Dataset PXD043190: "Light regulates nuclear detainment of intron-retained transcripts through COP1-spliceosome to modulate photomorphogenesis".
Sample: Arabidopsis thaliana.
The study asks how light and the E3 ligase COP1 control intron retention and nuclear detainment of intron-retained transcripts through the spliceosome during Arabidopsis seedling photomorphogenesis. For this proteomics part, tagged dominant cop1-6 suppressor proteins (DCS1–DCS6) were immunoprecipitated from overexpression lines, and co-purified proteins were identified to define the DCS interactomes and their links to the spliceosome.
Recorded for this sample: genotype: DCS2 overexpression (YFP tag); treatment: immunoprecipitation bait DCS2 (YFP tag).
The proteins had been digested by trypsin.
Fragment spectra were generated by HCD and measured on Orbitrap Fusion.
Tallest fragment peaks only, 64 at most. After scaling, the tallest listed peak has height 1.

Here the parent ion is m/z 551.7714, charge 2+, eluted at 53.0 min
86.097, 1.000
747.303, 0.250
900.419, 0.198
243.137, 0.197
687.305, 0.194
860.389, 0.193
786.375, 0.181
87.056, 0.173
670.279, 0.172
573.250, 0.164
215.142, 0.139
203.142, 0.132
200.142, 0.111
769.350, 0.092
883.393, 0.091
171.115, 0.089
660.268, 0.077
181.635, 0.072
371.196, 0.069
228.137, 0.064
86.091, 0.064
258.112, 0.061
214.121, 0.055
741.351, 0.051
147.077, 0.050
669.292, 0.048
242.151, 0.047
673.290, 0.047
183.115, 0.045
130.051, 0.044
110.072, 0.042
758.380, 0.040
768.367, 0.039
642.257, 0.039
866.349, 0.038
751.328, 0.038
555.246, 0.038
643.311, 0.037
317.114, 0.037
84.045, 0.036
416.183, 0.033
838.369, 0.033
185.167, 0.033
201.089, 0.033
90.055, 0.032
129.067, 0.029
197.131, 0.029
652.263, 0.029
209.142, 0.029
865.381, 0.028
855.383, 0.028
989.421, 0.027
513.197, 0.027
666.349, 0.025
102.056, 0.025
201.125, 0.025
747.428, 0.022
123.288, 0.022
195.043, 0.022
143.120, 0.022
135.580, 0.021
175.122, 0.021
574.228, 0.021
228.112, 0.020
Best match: LGAESDNVNIA (very strong)
Modifications: none; Molecular formula: C45H75N13O19; Precursor error: -1.8 ppm; Precursor neutral mass: 1101.528 Da; Cleavage: one end was not made by the enzyme; Residues whose order the peaks leave open: L1-G2, S5-N7
Peak annotations: y1 = 90.055, y2 = 203.142, b2 = 171.115, b3 = 242.151, b4 = 371.196, b7 = 687.305, b8 = 786.375, b9 = 900.419, b6-H2O = 555.246, b7-H2O = 669.292, b7-NH3 = 670.279, b8-H2O = 768.367, b8-NH3 = 769.350, b9-NH3 = 883.393, a2 = 143.120, a8 = 758.380, int(GA) = 129.067, int(NI-CO) = 200.142, int(AE) = 201.089, int(NV) = 214.121, int(NI) = 228.137, int(GAE) = 258.112, int(SDN) = 317.114, int(SDNV) = 416.183, E-H2O immonium = 84.045, L/I immonium = 86.097, N immonium = 87.056, E immonium = 102.056